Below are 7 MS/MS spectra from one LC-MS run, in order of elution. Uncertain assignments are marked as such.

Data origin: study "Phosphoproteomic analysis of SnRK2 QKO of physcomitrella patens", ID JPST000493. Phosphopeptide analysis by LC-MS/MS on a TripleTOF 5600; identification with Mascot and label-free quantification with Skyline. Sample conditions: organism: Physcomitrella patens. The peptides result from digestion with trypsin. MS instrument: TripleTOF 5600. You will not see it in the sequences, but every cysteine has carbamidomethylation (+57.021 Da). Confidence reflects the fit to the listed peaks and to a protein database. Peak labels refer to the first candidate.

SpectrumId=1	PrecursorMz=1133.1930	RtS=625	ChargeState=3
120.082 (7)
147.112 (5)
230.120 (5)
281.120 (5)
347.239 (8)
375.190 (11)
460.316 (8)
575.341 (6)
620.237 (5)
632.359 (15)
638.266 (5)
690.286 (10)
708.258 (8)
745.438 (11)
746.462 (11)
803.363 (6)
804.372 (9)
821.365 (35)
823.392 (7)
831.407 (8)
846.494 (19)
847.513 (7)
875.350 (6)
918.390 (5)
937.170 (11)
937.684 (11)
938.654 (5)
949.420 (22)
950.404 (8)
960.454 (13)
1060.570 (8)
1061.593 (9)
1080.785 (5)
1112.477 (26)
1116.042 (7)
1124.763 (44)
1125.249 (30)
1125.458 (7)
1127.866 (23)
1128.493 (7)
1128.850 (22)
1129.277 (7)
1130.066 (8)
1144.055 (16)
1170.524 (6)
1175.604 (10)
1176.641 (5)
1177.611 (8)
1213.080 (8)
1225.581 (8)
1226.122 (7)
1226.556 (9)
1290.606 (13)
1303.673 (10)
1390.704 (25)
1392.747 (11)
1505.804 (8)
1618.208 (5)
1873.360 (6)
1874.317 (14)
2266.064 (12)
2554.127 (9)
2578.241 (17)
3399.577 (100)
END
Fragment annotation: 147.112 y1, 460.316 y4, 575.341 y5, 632.359 y6, 745.438 y7, 846.494 y8, 1060.570 y10, 1175.604 y11, 1303.673 y12, 1390.704 y13, 821.365 b8, 949.420 b9, 1112.477 b10, 690.286 b7-H2O, 803.363 b8-H2O, 120.082 imm. F
Peptide call: EDGTSFAIQYGTGSM[Oxidation]EGFLSQDDVTLGDLTVK (fairly high)
Molecular formula: C146H225N35O56S | Monoisotopic mass: 3396.5555 Da | Mass error: +0.5 ppm | Order not fixed by the main ion series: E1-I8, G11-L19, D23-V24, L29-V31

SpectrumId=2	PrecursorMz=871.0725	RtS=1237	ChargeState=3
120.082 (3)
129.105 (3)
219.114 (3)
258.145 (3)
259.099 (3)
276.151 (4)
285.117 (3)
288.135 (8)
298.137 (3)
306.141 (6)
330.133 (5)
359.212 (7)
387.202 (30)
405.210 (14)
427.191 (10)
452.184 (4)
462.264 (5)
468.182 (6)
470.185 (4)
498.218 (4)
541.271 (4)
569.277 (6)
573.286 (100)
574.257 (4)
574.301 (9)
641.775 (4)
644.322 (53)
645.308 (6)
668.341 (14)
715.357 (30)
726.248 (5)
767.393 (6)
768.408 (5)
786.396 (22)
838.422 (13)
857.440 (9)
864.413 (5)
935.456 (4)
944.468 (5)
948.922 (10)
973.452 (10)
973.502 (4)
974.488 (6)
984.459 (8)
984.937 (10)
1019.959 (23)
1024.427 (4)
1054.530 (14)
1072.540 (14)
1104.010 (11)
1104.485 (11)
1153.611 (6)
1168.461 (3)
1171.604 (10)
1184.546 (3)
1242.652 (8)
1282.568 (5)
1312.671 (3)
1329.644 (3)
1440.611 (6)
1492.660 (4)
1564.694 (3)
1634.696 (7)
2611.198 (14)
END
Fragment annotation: 276.151 y2, 573.286 y5, 644.322 y6, 715.357 y7, 786.396 y8, 857.440 y9, 944.468 y10, 641.775 y14 2+, 1440.611 y16, 1104.010 y26 2+, 219.114 b2, 306.141 b3, 405.210 b4, 1072.540 b13, 1171.604 b14, 1242.652 b15, 258.145 y2-H2O, 1184.546 y14-H3PO4, 288.135 b3-H2O, 387.202 b4-H2O, 1054.530 b13-H2O, 1153.611 b14-H2O, 838.422 precursor-H3PO4 3+, 2611.198 precursor, 298.137 int PAE, 120.082 imm. F
Peptide call: FASVPSGGGGGVVVASGGGS[Phospho]SAAAAPAEEK (medium); alternatively FASVPSGGGGGVVVASGGGSS[Phospho]AAAAPAEEK (very low); alternatively FASVPSGGGGGVVVAS[Phospho]GGGSSAAAAPAEEK (very low)
Too few site-determining ions to place the modification firmly.

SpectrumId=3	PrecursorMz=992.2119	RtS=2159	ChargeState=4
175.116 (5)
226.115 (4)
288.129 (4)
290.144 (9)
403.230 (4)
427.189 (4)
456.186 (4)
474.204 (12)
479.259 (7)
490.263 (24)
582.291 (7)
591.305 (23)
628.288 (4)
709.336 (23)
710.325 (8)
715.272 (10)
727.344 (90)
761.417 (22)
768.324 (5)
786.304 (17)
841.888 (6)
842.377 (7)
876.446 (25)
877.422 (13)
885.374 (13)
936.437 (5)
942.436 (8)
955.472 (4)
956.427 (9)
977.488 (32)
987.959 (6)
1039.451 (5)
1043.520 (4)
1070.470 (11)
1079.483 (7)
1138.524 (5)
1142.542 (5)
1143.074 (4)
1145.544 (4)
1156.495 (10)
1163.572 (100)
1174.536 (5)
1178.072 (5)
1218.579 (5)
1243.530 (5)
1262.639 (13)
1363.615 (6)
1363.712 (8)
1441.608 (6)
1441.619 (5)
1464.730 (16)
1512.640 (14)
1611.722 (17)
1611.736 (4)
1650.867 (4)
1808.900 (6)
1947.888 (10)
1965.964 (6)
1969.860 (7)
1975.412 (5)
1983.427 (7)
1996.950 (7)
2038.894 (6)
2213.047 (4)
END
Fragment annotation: 175.116 y1, 290.144 y2, 403.230 y3, 490.263 y4, 591.305 y5, 761.417 y7, 876.446 y8, 977.488 y9, 1163.572 y10, 582.291 y10 2+, 1262.639 y11, 1363.712 y12, 1464.730 y13, 1808.900 y16, 955.472 y17 2+, 1996.950 y18, 2213.047 y20, 1142.542 y21 2+, 1178.072 y22 2+, 474.204 b4, 628.288 b6, 727.344 b7, 1441.608 b14, 1512.640 b15, 1611.722 b16, 1969.860 b20, 1145.544 y10-H2O, 1218.579 y23-H2O 2+, 1611.736 y31-NH3 2+, 456.186 b4-H2O, 709.336 b7-H2O, 710.325 b7-NH3, 877.422 b9-H2O, 2038.894 b21-H2O, 987.959 precursor-NH3 4+, 1983.427 precursor 2+, 479.259 int PQPGV
Peptide call: M[Oxidation]TPQPGVPAEECGAAVAAESSTGTWTTVWTDGLTSLDR (high)
Molecular formula: C168H261N45O62S2 | Monoisotopic mass: 3964.8095 Da | Mass error: +2.3 ppm | Order not fixed by the main ion series: M1-Q4, P5-G6, P8-A14, E19-S20, G23-W25, G32-L33

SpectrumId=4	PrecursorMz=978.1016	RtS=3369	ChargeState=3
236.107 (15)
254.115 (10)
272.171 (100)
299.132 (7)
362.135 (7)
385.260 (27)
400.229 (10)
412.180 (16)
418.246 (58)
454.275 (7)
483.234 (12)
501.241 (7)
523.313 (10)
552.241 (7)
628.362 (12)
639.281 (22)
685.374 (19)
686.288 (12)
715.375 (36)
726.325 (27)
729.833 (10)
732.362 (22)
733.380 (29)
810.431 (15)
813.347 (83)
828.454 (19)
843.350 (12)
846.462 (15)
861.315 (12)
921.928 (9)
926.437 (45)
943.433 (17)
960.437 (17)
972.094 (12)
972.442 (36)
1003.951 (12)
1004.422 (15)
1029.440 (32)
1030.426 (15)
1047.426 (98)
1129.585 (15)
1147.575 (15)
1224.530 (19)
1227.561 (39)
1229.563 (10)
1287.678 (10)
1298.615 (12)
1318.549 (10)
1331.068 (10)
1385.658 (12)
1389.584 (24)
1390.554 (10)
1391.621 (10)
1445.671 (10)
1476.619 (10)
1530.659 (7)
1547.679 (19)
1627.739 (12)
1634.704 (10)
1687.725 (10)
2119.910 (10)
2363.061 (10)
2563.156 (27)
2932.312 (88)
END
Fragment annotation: 272.171 y2, 385.260 y3, 639.281 y5, 726.325 y6, 813.347 y7, 926.437 y8, 1227.561 y11, 1298.615 y12, 1385.658 y13, 943.433 y19 2+, 1047.426 b12, 1318.549 b15, 1389.584 b16, 1476.619 b17, 1547.679 b18, 1634.704 b19, 2119.910 b24, 454.275 y4-H3PO4, 715.375 y7-H3PO4, 828.454 y8-H3PO4, 1129.585 y11-H3PO4, 1287.678 y13-H3PO4, 1229.563 y25-H2O 2+, 1029.440 b12-H2O, 1687.725 b20-H2O, 2363.061 b27-H2O, 2563.156 b29-H3PO4, 972.094 precursor-H2O 3+, 972.442 precursor-NH3 3+
Peptide call: VGAGDGPSGEGYPSSASASASDVLSSSS[Phospho]LPR (medium); alternatively VGAGDGPSGEGYPSSASASASDVLSSS[Phospho]SLPR (very low)
Too few site-determining ions to place the modification firmly.

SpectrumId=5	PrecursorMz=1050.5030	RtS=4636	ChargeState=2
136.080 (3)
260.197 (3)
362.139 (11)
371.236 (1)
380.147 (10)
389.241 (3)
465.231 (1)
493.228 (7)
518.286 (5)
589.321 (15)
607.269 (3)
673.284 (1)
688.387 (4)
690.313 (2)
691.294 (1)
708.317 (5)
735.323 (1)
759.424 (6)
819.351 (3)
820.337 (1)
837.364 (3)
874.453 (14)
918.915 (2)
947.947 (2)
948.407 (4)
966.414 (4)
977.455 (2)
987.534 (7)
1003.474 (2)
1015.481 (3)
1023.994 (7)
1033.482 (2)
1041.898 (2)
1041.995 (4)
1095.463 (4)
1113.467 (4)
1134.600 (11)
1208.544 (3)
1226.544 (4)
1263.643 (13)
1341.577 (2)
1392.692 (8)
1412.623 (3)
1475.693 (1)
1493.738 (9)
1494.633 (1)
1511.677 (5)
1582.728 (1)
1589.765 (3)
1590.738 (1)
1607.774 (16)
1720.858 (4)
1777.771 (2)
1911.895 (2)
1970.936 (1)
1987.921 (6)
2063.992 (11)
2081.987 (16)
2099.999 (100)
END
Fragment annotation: 260.197 y2, 389.241 y3, 518.286 y4, 589.321 y5, 688.387 y6, 759.424 y7, 874.453 y8, 987.534 y9, 1134.600 y10, 1263.643 y11, 1392.692 y12, 1493.738 y13, 1607.774 y14, 1720.858 y15, 380.147 b3, 493.228 b4, 607.269 b5, 708.317 b6, 837.364 b7, 966.414 b8, 1113.467 b9, 1226.544 b10, 1341.577 b11, 1412.623 b12, 1511.677 b13, 1582.728 b14, 371.236 y3-H2O, 1589.765 y14-H2O, 1590.738 y14-NH3, 362.139 b3-H2O, 690.313 b6-H2O, 691.294 b6-NH3, 819.351 b7-H2O, 820.337 b7-NH3, 948.407 b8-H2O, 1095.463 b9-H2O, 1208.544 b10-H2O, 465.231 a4, 1041.995 precursor-NH3 2+, 2099.999 precursor
Peptide call: DTYLNTEEFIDAVAEELK (high)
Molecular formula: C93H142N20O35 | Monoisotopic mass: 2098.9946 Da | Mass error: -1.5 ppm | Order not fixed by the main ion series: D1-Y3, L17-K18

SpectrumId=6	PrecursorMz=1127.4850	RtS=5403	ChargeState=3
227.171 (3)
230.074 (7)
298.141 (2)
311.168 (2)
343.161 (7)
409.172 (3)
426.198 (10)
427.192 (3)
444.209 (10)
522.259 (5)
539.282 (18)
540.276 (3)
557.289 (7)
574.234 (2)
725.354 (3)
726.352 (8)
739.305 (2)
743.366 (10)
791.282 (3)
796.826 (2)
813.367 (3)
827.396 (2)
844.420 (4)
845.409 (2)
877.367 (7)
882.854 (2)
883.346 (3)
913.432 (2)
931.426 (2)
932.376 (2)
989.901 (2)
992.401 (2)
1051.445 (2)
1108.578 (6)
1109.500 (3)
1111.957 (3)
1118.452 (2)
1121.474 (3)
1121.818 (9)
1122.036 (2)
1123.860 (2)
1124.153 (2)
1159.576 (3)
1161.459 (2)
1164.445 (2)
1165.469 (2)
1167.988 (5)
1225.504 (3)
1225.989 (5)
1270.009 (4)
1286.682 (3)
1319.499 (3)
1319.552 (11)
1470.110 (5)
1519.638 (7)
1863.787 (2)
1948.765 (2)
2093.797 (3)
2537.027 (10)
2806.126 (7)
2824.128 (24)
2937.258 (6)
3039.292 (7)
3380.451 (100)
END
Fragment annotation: 574.234 y5, 877.367 y7, 992.401 y8, 1164.445 y10, 739.305 y13 2+, 796.826 y14 2+, 882.854 y16 2+, 1863.787 y17, 932.376 y17 2+, 989.901 y18 2+, 2093.797 y19, 1167.988 y21 2+, 1225.504 y22 2+, 2537.027 y23, 1319.552 y24 2+, 2824.128 y25, 2937.258 y26, 1519.638 y27 2+, 230.074 b2, 343.161 b3, 444.209 b4, 557.289 b5, 743.366 b6, 844.420 b7, 1159.576 b10, 813.367 y7-CH4SO, 2806.126 y25-H2O, 426.198 b4-H2O, 539.282 b5-H2O, 540.276 b5-NH3, 725.354 b6-H2O, 726.352 b6-NH3, 827.396 b7-NH3, 913.432 b8-H2O, 1121.474 precursor-H2O 3+, 1121.818 precursor-NH3 3+, 3380.451 precursor
Peptide call: DNLTLWTSDLQDDVGDDQGKGDDM[Oxidation]RPEEAE (high)
Molecular formula: C137H210N38O60S | Monoisotopic mass: 3379.4270 Da | Mass error: +1.8 ppm | Order not fixed by the main ion series: D1-N2, G15-D16, Q18-K20, G21-D22, M24-R25, P26-E30

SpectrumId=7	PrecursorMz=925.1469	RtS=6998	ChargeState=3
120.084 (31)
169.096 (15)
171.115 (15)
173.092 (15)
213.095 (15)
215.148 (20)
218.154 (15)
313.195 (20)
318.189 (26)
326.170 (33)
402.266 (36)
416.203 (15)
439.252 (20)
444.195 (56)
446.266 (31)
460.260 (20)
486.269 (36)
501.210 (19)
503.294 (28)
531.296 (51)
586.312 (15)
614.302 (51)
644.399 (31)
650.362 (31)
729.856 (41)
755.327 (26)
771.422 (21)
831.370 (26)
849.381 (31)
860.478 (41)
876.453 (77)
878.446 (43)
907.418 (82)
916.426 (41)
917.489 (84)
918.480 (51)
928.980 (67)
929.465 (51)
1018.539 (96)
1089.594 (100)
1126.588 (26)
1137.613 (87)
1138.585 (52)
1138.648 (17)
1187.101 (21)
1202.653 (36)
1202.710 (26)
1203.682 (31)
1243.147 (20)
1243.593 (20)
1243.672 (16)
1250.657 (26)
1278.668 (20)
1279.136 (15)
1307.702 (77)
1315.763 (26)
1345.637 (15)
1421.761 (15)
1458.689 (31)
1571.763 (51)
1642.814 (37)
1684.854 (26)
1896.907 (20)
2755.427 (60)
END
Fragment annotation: 218.154 y2, 402.266 y4, 644.399 y6, 860.478 y8, 917.489 y9, 1018.539 y10, 1089.594 y11, 1202.653 y12, 1315.763 y13, 1458.689 b13, 729.856 b13 2+, 1571.763 b14, 1684.854 b15, 878.446 b16 2+, 928.980 b17 2+, 1243.147 b23 2+, 1278.668 b24 2+, 1896.907 b18-NH3, 326.170 int PDL
Peptide call: LSCNSTDNKPDLIILATGSELEIAAK (fairly high)
Molecular formula: C118H201N31O43S | Monoisotopic mass: 2772.4215 Da | Mass error: -1.0 ppm | Order not fixed by the main ion series: L1-I13, S19-E20, L21-E22, A25-K26